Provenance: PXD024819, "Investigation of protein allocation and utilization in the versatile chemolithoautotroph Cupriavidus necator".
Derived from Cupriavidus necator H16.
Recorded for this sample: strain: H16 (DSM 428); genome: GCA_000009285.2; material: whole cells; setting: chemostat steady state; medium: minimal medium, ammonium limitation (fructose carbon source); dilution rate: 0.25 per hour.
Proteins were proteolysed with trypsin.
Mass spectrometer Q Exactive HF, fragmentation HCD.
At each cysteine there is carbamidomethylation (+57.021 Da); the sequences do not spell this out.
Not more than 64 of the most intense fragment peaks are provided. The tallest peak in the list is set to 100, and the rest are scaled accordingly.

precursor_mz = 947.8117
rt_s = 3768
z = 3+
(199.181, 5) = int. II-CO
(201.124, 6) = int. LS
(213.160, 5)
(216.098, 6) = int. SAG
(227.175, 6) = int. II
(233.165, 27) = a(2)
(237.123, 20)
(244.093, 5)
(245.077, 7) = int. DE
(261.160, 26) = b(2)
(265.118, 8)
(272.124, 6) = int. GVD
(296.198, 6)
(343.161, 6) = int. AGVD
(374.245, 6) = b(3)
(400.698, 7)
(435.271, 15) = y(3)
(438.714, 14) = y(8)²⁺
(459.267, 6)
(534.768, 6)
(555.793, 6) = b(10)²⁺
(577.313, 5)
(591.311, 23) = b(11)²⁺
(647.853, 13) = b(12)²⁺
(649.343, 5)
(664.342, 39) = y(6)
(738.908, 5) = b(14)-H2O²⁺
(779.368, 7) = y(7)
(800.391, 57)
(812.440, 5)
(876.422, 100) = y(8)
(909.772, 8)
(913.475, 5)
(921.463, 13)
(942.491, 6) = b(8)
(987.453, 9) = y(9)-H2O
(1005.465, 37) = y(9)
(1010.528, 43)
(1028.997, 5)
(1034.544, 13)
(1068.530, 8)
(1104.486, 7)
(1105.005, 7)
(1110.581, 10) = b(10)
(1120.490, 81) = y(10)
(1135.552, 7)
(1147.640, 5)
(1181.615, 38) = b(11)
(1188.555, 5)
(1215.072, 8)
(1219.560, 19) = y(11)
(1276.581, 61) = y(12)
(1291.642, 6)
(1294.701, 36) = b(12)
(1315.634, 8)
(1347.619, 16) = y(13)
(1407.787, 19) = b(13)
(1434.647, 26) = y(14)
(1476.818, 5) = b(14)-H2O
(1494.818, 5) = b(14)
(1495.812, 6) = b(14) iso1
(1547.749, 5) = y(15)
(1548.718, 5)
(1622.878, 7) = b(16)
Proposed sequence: FIITLCHGPAALLSAGVDEPN[+0.9840]GGDLFR (very strong)
Calculated monoisotopic mass: 2840.4167 Da
Precursor error: -1.2 ppm
Share of listed intensity explained: 71%
Protein match: Protein deglycase HchA (hchA, Q0K1I7)
Location: 182-208
Protein's organism: Cupriavidus necator
Stretches of unproven order: F1-I2, T4-G8, P9-A10, G22-D24, L25-R27